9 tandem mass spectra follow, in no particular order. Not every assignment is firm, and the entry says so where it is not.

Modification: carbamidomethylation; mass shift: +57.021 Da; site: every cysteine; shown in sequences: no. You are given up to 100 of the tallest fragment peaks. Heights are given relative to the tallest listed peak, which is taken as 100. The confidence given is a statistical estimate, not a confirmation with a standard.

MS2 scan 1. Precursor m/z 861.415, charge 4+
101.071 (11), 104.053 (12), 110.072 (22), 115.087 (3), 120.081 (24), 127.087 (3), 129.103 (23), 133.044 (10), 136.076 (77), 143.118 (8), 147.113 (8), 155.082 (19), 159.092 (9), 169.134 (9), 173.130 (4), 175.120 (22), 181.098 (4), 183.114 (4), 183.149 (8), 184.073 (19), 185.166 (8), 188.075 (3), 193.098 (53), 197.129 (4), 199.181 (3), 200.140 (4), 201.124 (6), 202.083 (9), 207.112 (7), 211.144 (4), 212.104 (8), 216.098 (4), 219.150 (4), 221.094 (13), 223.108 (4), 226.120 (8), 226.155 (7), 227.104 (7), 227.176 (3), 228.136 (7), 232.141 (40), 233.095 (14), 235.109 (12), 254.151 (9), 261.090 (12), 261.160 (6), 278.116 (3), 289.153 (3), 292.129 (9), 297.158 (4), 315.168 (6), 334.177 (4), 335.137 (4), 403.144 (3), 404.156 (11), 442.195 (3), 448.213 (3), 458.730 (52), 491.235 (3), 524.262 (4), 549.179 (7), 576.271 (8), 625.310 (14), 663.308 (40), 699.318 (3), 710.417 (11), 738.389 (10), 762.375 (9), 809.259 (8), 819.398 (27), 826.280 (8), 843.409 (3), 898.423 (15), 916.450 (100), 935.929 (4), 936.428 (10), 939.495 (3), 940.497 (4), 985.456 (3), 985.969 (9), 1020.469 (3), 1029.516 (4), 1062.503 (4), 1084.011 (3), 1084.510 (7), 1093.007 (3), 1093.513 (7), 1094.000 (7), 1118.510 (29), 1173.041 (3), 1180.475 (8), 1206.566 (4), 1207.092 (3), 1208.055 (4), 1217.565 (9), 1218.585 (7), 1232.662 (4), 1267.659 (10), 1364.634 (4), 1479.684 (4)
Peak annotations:
175.120  y(1) +R
232.141  y(2) +G
448.213  y(4) +TD
576.271  y(5) +Q
663.308  y(6) +S
762.375  y(7) +V
819.398  y(8) +G
916.450  y(9) +P
458.730  y(9)++
1029.516  y(10) +L
261.090  b(2) +ME
549.179  b(5) +CGA
826.280  b(7) +NY
1180.475  b(10) +PKE
935.929  b(16)++
985.456  b(17)++ +V
1093.007  b(19)++ +SQ
1206.566  b(21)++ +IN
216.098  y(4)-NH3++
898.423  y(9)-H2O
809.259  b(7)-NH3
1020.469  b(18)-NH3++
1084.011  b(19)-H2O++
1084.510  b(19)-NH3++
233.095  a(2)
127.087  internal PG-CO
155.082  internal PG
169.134  internal PV-CO
183.149  internal LP-CO
197.129  internal PV
200.140  internal IN-CO
211.144  internal LP
226.155  internal PK
227.104  internal EP
228.136  internal IN
254.151  internal PGV
297.158  internal VSQ-H2O
315.168  internal VSQ
334.177  internal FVS
101.071  immonium Q
104.053  immonium M
110.072  immonium H
120.081  immonium F
133.044  immonium C(cam)
136.076  immonium Y
936.428  b(16)++ isotope
1093.513  b(19)++ isotope
Top hit: MECGANYPKEPPVIHFVSQINLPGVSQTDGR via the M+2 peak
Assignment confidence: toss-up
Alternative assignments: MECGANYPKEPPVIHFVSQIN[+0.9840]LPGVSQTDGR via the M+1 peak (long shot); MECGANYPKEPPVIHFVSQ[+0.9840]INLPGVSQTDGR via the M+1 peak (long shot)
The extra dalton could be deamidation or an isotope peak.
Organism: Neurospora crassa

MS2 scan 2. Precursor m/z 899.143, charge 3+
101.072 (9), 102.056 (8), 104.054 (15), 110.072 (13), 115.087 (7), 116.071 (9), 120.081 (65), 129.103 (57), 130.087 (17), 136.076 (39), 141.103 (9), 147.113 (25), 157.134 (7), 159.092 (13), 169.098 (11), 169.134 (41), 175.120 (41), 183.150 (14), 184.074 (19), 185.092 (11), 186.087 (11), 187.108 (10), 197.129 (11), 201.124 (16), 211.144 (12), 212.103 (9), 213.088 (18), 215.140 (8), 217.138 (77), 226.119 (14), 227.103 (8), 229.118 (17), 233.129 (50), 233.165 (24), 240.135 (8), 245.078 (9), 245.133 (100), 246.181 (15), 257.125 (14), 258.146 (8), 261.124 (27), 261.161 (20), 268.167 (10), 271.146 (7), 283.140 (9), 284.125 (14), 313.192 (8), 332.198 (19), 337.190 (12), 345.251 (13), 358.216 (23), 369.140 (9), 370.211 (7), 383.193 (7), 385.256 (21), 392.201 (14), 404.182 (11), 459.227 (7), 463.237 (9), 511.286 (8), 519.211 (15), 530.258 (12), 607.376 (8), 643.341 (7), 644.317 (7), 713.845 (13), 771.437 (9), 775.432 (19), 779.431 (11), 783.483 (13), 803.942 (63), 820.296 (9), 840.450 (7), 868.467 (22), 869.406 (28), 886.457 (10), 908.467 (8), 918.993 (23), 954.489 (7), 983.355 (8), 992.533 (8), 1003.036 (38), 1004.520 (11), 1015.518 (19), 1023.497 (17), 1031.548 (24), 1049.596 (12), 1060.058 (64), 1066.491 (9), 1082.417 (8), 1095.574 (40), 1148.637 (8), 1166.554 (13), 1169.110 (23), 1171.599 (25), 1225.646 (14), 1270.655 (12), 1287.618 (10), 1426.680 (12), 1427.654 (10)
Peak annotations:
175.120  y(1) +R
385.256  y(3) +PI
783.483  y(6) +LRE
775.432  y(14)++
803.942  y(15)++ +G
868.467  y(16)++ +E
918.993  y(17)++ +T
1003.036  y(19)++ +PA
1031.548  y(20)++ +G
1060.058  y(21)++ +G
1095.574  y(22)++ +A
1169.110  y(23)++ +F
1225.646  y(24)++ +L
245.133  b(2) +IM
358.216  b(3) +L
1148.637  y(10)-NH3
840.450  b(9)-H2O
217.138  a(2)
186.087  internal AGG
212.103  internal GGP
226.119  internal GPA
283.140  internal AGGP
284.125  internal EGP
332.198  internal LFA
383.193  internal VGPE
392.201  internal MLF
463.237  internal MLFA
102.056  immonium E
104.054  immonium M
120.081  immonium F
Top hit: IMLFAGGPATEGPGMVVGPELREPIR via the M+1 peak
Assignment confidence: near certain
Modifications: none | Cleavages seen: 13 of 25 | Organism: Neurospora crassa

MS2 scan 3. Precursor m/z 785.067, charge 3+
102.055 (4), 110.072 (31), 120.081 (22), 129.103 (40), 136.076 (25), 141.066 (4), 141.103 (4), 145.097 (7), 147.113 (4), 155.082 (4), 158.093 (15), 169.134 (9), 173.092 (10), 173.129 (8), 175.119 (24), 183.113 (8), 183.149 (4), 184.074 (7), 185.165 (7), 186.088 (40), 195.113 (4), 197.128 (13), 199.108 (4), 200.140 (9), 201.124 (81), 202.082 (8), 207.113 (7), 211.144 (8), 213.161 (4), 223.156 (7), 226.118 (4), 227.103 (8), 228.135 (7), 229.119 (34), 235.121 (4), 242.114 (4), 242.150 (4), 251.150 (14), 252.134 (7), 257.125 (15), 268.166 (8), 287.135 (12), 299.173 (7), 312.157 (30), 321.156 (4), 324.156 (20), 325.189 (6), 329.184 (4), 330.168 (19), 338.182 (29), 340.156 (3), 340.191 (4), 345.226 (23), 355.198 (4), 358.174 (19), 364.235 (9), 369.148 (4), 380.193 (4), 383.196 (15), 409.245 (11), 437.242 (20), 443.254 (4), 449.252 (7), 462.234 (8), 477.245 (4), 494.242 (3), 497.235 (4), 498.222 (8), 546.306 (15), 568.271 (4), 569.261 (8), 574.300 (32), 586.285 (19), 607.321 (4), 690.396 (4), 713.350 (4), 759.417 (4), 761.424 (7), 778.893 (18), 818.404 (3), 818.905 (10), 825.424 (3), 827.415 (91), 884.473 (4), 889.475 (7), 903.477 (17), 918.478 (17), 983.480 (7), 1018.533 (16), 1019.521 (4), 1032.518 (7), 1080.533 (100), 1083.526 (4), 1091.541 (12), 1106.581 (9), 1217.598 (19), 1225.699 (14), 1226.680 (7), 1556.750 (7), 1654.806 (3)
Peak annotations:
175.119  y(1) +R
338.182  y(2) +Y
983.480  y(8)
1080.533  y(9) +P
1217.598  y(10) +H
1556.750  y(13) +PEL
778.893  y(13)++
827.415  y(14)++ +P
229.119  b(2) +DI
330.168  b(3) +T
586.285  b(6) +ANA
158.093  y(1)-NH3
321.156  y(2)-NH3
818.404  y(14)-H2O++
818.905  y(14)-NH3++
312.157  b(3)-H2O
383.196  b(4)-H2O
497.235  b(5)-H2O
498.222  b(5)-NH3
568.271  b(6)-H2O
569.261  b(6)-NH3
1654.806  b(16)-NH3
201.124  a(2)
145.097  internal TA-CO
155.082  internal TA-H2O
173.092  internal TA
183.149  internal IP-CO
186.088  internal AN
195.113  internal PP
199.108  internal PE-CO
202.082  internal SN
211.144  internal IP
223.156  internal LH-CO
227.103  internal PE
235.121  internal HP
251.150  internal LH
257.125  internal ANA
287.135  internal TAN
299.173  internal NAI
324.156  internal PPE
358.174  internal TANA
380.193  internal ELH
437.242  internal IPPE
477.245  internal PELH
574.300  internal PPELH
102.055  immonium E
110.072  immonium H
136.076  immonium Y
Top hit: DITANAIPPELHPSNTTIEYR via the M+1 peak
Assignment confidence: near certain
Modifications: none | Cleavages seen: 10 of 20 | Organism: Neurospora crassa

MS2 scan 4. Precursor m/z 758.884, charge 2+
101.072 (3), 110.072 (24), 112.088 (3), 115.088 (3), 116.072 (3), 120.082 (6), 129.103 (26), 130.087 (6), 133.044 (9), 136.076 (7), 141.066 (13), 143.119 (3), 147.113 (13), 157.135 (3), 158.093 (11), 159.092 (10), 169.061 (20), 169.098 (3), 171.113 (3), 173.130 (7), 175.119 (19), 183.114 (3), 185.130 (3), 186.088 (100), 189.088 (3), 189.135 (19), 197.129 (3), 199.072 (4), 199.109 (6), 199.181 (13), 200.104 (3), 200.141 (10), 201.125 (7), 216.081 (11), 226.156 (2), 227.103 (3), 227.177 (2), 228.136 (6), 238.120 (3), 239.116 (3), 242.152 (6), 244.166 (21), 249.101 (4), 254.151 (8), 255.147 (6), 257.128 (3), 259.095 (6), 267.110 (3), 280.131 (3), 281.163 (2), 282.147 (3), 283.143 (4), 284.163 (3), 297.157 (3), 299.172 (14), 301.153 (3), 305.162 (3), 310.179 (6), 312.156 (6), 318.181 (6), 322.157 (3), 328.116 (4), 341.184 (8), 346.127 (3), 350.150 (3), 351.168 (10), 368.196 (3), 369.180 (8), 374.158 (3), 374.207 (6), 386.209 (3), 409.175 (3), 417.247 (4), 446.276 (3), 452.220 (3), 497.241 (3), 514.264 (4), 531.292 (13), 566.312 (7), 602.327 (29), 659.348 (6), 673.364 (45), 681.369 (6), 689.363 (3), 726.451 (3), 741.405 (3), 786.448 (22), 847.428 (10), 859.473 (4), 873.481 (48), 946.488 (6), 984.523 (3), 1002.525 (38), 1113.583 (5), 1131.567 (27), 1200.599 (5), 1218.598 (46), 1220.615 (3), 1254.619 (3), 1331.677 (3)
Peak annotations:
175.119  y(1) +R
318.181  y(2) +E[+14.0157]
417.247  y(3) +V
531.292  y(4) +N
602.327  y(5) +A
673.364  y(6) +A
786.448  y(7) +L
873.481  y(8) +S
1002.525  y(9) +E
1131.567  y(10) +E
1218.598  y(11) +S
1331.677  y(12) +L
186.088  b(2) +AN
299.172  b(3) +L
301.153  y(2)-NH3
514.264  y(4)-NH3
1200.599  y(11)-H2O
169.061  b(2)-NH3
281.163  b(3)-H2O
282.147  b(3)-NH3
368.196  b(4)-H2O
369.180  b(4)-NH3
497.241  b(5)-H2O
158.093  a(2)
157.135  internal LA-CO
173.130  internal LS-CO
183.114  internal LS-H2O
185.130  internal LA
200.141  internal NL-CO
201.125  internal LS
228.136  internal NL
259.095  internal EE
328.116  internal SEE-H2O
346.127  internal SEE
112.088  immonium R-NH3
Top hit: ANLSEESLAANVE[+14.0157]R
Assignment confidence: very likely
Modifications: methylation on E13 | Cleavages seen: 12 of 13 | Organism: Neurospora crassa

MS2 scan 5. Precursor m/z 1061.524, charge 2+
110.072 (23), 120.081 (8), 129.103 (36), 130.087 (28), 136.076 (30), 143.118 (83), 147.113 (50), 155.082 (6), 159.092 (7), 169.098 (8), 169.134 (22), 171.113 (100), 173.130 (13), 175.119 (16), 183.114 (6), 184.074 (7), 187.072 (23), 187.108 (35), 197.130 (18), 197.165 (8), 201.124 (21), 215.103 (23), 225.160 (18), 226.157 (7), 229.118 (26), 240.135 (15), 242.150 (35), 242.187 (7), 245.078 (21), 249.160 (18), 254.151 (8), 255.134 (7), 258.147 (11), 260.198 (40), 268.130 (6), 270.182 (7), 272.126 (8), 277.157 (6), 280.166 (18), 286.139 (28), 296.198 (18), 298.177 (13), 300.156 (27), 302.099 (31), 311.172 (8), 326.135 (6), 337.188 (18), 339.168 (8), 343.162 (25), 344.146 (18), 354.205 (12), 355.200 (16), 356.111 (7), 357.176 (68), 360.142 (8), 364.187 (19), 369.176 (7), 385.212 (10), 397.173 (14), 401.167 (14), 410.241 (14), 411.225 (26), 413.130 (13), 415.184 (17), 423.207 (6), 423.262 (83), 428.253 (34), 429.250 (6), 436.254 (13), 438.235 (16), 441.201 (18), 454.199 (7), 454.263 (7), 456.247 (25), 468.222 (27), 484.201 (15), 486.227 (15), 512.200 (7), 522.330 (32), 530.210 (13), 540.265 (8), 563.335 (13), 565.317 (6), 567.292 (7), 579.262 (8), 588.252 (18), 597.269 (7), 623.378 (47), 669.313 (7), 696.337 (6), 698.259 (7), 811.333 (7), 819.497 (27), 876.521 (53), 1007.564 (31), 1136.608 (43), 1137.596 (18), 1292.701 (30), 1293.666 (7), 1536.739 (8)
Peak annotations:
147.113  y(1) +K
260.198  y(2) +L
423.262  y(3) +Y
522.330  y(4) +V
623.378  y(5) +T
819.497  y(7) +PV
876.521  y(8) +G
1007.564  y(9) +M
1136.608  y(10) +E
1292.701  y(12) +GV
171.113  b(2) +GL
242.150  b(3) +A
357.176  b(4) +D
456.247  b(5) +V
129.103  y(1)-H2O
130.087  y(1)-NH3
242.187  y(2)-H2O
339.168  b(4)-H2O
438.235  b(5)-H2O
143.118  a(2)
428.253  a(5)
155.082  internal GP
169.134  internal PV-CO
173.130  internal VT-CO
183.114  internal VT-H2O
187.072  internal AD
187.108  internal DV-CO
197.130  internal PV
201.124  internal VT
215.103  internal DV
229.118  internal VE
245.078  internal ED
249.160  internal YL-CO
254.151  internal GPV
277.157  internal YL
280.166  internal PVT-H2O
286.139  internal ADV
298.177  internal PVT
300.156  internal LAD
302.099  internal DEG
326.135  internal DVE-H2O
344.146  internal DVE
355.200  internal GPVT
364.187  internal TVY
401.167  internal DEGV
415.184  internal ADVE
136.076  immonium Y
Top hit: GLADVEDEGVEMGPVTVYLK via the M+1 peak
Assignment confidence: near certain
Modifications: none | Cleavages seen: 14 of 19 | Organism: Neurospora crassa

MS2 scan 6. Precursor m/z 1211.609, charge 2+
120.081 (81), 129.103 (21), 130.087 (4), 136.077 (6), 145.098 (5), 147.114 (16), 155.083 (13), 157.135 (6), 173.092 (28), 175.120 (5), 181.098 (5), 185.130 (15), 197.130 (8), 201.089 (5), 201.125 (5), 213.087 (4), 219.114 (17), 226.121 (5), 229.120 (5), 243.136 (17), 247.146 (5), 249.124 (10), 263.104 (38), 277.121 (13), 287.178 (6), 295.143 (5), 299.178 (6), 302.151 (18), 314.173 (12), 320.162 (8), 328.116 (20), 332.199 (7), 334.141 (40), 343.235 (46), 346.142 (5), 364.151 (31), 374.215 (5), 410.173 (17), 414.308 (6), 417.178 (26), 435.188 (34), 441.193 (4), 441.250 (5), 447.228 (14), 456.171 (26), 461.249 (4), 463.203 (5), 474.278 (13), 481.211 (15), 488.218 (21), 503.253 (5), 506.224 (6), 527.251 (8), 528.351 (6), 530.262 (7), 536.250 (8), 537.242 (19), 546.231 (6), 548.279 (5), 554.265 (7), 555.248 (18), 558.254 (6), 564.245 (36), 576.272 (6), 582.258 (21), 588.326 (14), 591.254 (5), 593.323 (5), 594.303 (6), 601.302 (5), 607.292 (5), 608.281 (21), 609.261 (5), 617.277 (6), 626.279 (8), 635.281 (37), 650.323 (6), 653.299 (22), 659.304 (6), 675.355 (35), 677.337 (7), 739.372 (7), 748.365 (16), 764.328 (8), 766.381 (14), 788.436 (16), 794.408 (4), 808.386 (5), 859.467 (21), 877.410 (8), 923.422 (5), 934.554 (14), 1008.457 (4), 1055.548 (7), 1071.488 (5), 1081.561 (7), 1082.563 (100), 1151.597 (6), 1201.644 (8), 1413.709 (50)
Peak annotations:
147.114  y(1) +K
343.235  y(3) +PV
474.278  y(4) +M
588.326  y(5) +N
675.355  y(6) +S
788.436  y(7) +L
859.467  y(8) +A
1201.644  y(11) +DQV
1413.709  y(13) +PD
173.092  b(2) +AT
320.162  b(3) +F
435.188  b(4) +D
582.258  b(5) +F
653.299  b(6) +A
766.381  b(7) +I
129.103  y(1)-H2O
130.087  y(1)-NH3
650.323  y(12)-NH3++
155.083  b(2)-H2O
302.151  b(3)-H2O
417.178  b(4)-H2O
564.245  b(5)-H2O
635.281  b(6)-H2O
748.365  b(7)-H2O
877.410  b(8)-H2O
145.098  a(2)
554.265  a(5)
157.135  internal AI-CO
185.130  internal AI
197.130  internal PV
201.125  internal LS
213.087  internal PD
219.114  internal FA
243.136  internal IE
249.124  internal TF
263.104  internal FD
314.173  internal AIE
328.116  internal PDD
332.199  internal FAI
334.141  internal DFA
346.142  internal TFD-H2O
364.151  internal TFD
410.173  internal FDF
447.228  internal DFAI
456.171  internal PDDQ
481.211  internal FDFA
626.279  internal PDDQVA
120.081  immonium F
Top hit: ATFDFAIEIPDDQVALSNMPVK via the M+1 peak
Assignment confidence: near certain
Modifications: none | Cleavages seen: 15 of 21 | Organism: Neurospora crassa

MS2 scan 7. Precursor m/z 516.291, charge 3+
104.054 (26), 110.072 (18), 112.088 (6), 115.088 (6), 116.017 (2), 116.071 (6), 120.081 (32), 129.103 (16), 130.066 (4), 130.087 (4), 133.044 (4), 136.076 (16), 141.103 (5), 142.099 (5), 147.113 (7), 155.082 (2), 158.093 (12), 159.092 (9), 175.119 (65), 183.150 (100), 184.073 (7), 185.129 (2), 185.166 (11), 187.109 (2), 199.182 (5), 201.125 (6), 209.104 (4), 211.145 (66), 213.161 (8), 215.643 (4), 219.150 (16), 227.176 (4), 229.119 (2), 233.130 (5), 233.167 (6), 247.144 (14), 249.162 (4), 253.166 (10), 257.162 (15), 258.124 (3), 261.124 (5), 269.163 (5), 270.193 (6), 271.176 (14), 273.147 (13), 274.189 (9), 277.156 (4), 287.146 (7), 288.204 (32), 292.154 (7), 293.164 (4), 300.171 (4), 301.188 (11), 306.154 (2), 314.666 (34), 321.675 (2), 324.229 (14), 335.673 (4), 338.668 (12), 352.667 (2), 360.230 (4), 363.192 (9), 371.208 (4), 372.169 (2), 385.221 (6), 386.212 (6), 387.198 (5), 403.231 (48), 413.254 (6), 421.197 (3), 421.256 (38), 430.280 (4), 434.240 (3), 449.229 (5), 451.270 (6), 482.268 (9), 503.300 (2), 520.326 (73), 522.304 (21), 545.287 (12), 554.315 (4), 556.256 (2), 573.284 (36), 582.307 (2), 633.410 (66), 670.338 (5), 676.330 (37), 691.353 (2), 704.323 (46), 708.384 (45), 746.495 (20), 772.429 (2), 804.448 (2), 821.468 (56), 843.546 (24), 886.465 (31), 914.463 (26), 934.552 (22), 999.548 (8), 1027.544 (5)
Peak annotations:
175.119  y(1) +R
274.189  y(2) +V
421.256  y(3) +F
520.326  y(4) +V
633.410  y(5) +I
746.495  y(6) +L
843.546  y(7) +P
270.193  b(2) +LR
413.254  b(3) +E[+14.0157]
573.284  b(4) +C
287.146  b(4)++
704.323  b(5) +M
352.667  b(5)++
914.463  b(7) +PL
1027.544  b(8) +I
158.093  y(1)-NH3
257.162  y(2)-NH3
503.300  y(4)-NH3
708.384  y(11)-H2O++
253.166  b(2)-NH3
556.256  b(4)-NH3
545.287  a(4)
676.330  a(5)
886.465  a(7)
999.548  a(8)
324.229  internal PLI
360.230  internal IVF
104.054  immonium M
112.088  immonium R-NH3
120.081  immonium F
133.044  immonium C(cam)
Top hit: LRE[+14.0157]CMPLIVFVR
Assignment confidence: very likely
Modifications: methylation on E3 | Cleavages seen: 10 of 11 | Organism: Neurospora crassa

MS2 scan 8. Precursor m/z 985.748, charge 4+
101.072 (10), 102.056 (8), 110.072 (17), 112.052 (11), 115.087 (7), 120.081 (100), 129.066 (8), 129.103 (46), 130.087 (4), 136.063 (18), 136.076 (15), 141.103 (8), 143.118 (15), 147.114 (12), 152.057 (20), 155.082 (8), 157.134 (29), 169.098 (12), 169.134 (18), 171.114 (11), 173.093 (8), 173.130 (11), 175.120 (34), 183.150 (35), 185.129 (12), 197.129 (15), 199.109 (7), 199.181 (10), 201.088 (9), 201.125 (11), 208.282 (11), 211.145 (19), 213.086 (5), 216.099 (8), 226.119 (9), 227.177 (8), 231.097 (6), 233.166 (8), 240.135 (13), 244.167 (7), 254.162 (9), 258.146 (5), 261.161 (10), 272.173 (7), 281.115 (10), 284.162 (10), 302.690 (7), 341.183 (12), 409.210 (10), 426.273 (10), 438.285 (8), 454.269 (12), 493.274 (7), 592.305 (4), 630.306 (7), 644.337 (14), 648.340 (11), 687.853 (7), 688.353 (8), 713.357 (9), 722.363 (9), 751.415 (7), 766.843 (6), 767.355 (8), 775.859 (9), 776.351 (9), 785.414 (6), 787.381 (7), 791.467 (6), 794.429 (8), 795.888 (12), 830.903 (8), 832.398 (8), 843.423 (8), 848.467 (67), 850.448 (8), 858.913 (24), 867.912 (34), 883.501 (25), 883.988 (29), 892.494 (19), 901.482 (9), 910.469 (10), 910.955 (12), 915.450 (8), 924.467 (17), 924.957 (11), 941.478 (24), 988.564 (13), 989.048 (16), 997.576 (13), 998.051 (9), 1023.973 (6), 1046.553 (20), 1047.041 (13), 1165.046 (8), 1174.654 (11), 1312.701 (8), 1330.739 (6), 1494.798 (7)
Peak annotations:
175.120  y(1) +R
751.415  y(7)
1174.654  y(11)
843.423  y(16)++
941.478  y(18)++ +PV
1046.553  y(20)++ +PI
185.129  b(2) +AI
438.285  b(4) +PR
791.467  b(7) +PQQ
848.467  b(8) +G
493.274  b(9)++ +H
644.337  b(12)++ +STN
687.853  b(13)++ +S
795.888  b(15)++ +SE
867.912  b(17)++ +SG
924.467  b(18)++ +I
1330.739  y(13)-H3PO4
794.429  y(16)-H3PO4++
892.494  y(18)-H3PO4++
997.576  y(20)-H3PO4++
722.363  b(14)-H2O++
787.381  b(15)-NH3++
830.903  b(16)-NH3++
858.913  b(17)-H2O++
915.450  b(18)-H2O++
157.134  a(2)
240.135  internal SGI-H2O
258.146  internal SGI
284.162  internal PVS
341.183  internal PVSG
454.269  internal PVSGI
101.072  immonium Q
102.056  immonium E
110.072  immonium H
120.081  immonium F
688.353  b(13)++ isotope
Top hit: AIPRPQQGHSTNSSESGIPIPVSGISS[+79.9663]PTKPTSAFGLR via the M+1 peak
Assignment confidence: toss-up
Alternative assignments: AIPRPQQGHSTNSSESGIPIPVSGIS[+79.9663]SPTKPTSAFGLR via the M+1 peak (long shot); AIPRPQQGHSTNSSESGIPIPVS[+79.9663]GISSPTKPTSAFGLR via the M+1 peak (long shot)
The fragments leave the site open.
Organism: Neurospora crassa

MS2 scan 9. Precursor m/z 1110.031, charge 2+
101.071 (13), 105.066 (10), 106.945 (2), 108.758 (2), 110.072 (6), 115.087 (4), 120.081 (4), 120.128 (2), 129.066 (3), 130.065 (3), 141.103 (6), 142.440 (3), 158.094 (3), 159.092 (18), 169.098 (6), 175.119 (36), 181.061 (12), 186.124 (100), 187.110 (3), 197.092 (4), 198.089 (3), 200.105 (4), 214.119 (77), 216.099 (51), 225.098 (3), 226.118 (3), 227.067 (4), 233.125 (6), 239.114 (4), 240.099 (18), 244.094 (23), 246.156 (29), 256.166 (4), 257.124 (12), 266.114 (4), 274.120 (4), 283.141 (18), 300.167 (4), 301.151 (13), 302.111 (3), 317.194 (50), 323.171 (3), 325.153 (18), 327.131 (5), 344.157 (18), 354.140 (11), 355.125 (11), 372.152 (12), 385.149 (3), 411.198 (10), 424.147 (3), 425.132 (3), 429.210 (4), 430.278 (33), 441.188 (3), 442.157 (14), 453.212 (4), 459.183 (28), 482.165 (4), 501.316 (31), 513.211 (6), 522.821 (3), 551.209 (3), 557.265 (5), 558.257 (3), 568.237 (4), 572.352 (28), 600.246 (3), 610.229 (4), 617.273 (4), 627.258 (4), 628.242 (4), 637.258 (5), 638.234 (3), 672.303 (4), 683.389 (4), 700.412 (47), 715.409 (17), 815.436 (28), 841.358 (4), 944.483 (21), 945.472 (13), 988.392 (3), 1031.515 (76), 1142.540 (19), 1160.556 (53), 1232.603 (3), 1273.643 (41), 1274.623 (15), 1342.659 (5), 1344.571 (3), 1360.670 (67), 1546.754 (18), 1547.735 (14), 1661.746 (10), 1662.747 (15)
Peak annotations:
175.119  y(1) +R
246.156  y(2) +A
317.194  y(3) +A
430.278  y(4) +L
501.316  y(5) +A
572.352  y(6) +A
700.412  y(7) +Q
815.436  y(8) +D
944.483  y(9) +E
1031.515  y(10) +S
1160.556  y(11) +E
1273.643  y(12) +L
1360.670  y(13) +S
1546.754  y(14) +W
214.119  b(2) +NV
301.151  b(3) +S
429.210  b(4) +Q
557.265  b(5) +Q
672.303  b(6) +D
158.094  y(1)-NH3
300.167  y(3)-NH3
683.389  y(7)-NH3
1142.540  y(11)-H2O
1342.659  y(13)-H2O
197.092  b(2)-NH3
283.141  b(3)-H2O
411.198  b(4)-H2O
841.358  b(7)-NH3
186.124  a(2)
169.098  internal VS-H2O
187.110  internal VS
198.089  internal SQ-H2O
200.105  internal QA
216.099  internal SQ
244.094  internal QD
256.166  internal AAL
257.124  internal QQ
274.120  internal WS
344.157  internal SQQ
372.152  internal QQD
459.183  internal SQQD
101.071  immonium Q
159.092  immonium W
Top hit: NVSQQDWSLESEDQAALAAR via the M+1 peak
Assignment confidence: near certain
Modifications: none | Cleavages seen: 18 of 19 | Organism: Neurospora crassa

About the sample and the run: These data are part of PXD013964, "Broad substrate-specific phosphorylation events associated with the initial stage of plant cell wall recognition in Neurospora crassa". Source species: Neurospora crassa. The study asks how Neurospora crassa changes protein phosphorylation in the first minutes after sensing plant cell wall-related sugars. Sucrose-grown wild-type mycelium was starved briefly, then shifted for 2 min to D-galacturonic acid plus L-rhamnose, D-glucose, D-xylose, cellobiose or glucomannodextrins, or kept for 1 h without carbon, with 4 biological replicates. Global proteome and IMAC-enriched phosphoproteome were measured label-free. The protein sample was treated with trypsin for digestion. MS/MS acquired on Q Exactive.